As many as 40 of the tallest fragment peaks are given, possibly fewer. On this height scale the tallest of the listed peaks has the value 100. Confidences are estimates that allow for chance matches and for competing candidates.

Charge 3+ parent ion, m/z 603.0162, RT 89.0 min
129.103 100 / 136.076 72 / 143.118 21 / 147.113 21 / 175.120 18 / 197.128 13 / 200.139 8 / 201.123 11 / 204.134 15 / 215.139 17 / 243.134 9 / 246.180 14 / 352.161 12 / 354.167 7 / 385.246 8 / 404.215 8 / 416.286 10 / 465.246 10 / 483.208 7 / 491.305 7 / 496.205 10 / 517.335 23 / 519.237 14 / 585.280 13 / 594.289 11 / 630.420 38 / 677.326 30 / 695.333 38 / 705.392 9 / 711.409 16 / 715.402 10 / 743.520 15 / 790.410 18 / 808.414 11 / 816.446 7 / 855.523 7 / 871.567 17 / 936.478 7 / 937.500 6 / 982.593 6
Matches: {"VDHLETIQQLLTAVVK": "very high"}
Modifications: none | Elemental formula: C81H139N21O25 | Calculated monoisotopic mass: 1806.0251 Da | Mass error: +0.9 ppm | Intensity explained: 55% | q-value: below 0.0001 | Taxon: Mus musculus | Stretches of unproven order: V1-H3, Q9-L10, A13-V14
Annotated peaks: 129.10 y1-H2O, 147.11 y1, 246.18 y2, 352.16 b3, 385.25 internal LTAV, 416.29 y4, 465.25 b4, 491.31 y9-H2O²⁺, 517.34 y5, 594.29 b5, 630.42 y6, 677.33 b6-H2O, 695.33 b6, 790.41 b7-H2O, 808.41 b7, 871.57 y8, 936.48 b8, 982.59 y9-NH3

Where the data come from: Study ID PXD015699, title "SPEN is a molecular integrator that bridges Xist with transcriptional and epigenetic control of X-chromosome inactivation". The sample is from Mus musculus. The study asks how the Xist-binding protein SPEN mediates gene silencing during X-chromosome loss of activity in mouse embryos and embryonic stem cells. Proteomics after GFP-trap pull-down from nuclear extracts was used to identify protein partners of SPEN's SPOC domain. Recorded for this sample: material: nuclear extract; extract: GFP-trap immunoprecipitate. Protease used: trypsin. The fragmentation method was HCD, and the measurements were made on Q Exactive HF-X.